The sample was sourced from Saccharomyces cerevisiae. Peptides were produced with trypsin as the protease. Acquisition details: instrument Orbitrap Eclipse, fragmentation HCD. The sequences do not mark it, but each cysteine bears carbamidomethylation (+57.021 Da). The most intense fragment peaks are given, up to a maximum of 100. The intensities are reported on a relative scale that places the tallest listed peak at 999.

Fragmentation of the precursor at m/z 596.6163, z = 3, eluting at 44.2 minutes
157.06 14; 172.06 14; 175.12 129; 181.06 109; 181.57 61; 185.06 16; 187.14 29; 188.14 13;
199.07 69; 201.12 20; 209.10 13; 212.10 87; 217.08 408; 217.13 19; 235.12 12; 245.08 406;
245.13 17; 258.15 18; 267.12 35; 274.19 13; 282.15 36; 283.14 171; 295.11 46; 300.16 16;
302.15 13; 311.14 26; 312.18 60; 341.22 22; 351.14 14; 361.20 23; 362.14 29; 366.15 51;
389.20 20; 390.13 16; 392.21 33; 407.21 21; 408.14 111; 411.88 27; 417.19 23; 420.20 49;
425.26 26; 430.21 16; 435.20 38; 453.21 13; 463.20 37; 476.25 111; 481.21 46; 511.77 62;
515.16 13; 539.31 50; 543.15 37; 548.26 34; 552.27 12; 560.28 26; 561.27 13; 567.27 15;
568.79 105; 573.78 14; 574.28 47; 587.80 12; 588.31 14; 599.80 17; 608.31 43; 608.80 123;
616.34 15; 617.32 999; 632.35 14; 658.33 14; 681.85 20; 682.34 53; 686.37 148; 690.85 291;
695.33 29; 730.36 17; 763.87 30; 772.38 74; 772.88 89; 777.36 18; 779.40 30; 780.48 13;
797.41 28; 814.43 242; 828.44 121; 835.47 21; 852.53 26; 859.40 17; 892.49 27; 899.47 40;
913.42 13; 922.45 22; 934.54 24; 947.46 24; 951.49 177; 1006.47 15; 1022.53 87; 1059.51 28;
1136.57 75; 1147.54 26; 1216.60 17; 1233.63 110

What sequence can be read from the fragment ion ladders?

Since the precursor at m/z 596.6163 has charge 3+, its neutral mass is 1786.827 Da.

Starting from water plus a proton (19.018), the y series reads from the C-terminus:
y1 175.12: +156.10 = R
y2 312.18: +137.06 = H
y3 425.26: +113.08 = L/I
y4 539.31: +114.05 = N
y5 686.37: +147.06 = F
y6 814.43: +128.06 = Q
y7 951.49: +137.06 = H
y8 1022.53: +71.04 = A
y9 1136.57: +114.04 = N
y10 1233.63: +97.06 = P
Intact peptide (MH+) less the final y ion: 554.20 = a gap (residues unknown)

b series, N-terminal end first, starting from the mass of a proton (1.007):
b2 245.08: +244.07 = a gap that may be D + E, or M(+15.99) + P (this step gives no order)
b3 408.14: +163.06 = Y

Given the precursor mass, the b ion at 408.14 and the y ion at 1233.63 break bonds that are 147.07 apart: F

These steps get as far as [244.07]YFPNAHQFNLHR, leaving the gaps open. Mass does not tell L from I, so L stands for either.

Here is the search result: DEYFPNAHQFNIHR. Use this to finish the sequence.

DE weighs 244.070, for the gap of 244.07.
Its calculated mass is 1786.818 Da, and the precursor gives 1786.827.

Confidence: 99%
Fragment annotation: 175.12 -> y1+, 312.18 -> y2+, 425.26 -> y3+, 539.31 -> y4+, 686.37 -> y5+, 814.43 -> y6+, 951.49 -> y7+, 476.25 -> y7++, 1022.53 -> y8+, 511.77 -> y8++, 1136.57 -> y9+, 568.79 -> y9++, 1233.63 -> y10+, 617.32 -> y10++, 690.85 -> y11++, 772.38 -> y12++, 245.08 -> b2+, 408.14 -> b3+, 797.41 -> y6-NH3+, 560.28 -> y9-NH3++, 1216.60 -> y10-NH3+, 608.80 -> y10-NH3++, 682.34 -> y11-NH3++, 763.87 -> y12-NH3++, 390.13 -> b3-H2O+, 217.08 -> a2+, 209.10 -> int AH, 212.10 -> int PN, 217.13 -> int FP-CO, 245.13 -> int FP, 283.14 -> int YF-CO, 311.14 -> int YF, 420.20 -> int PNAH, 430.21 -> int FPNA, 548.26 -> int PNAHQ, 695.33 -> int PNAHQF, 772.88 -> y12++ M+1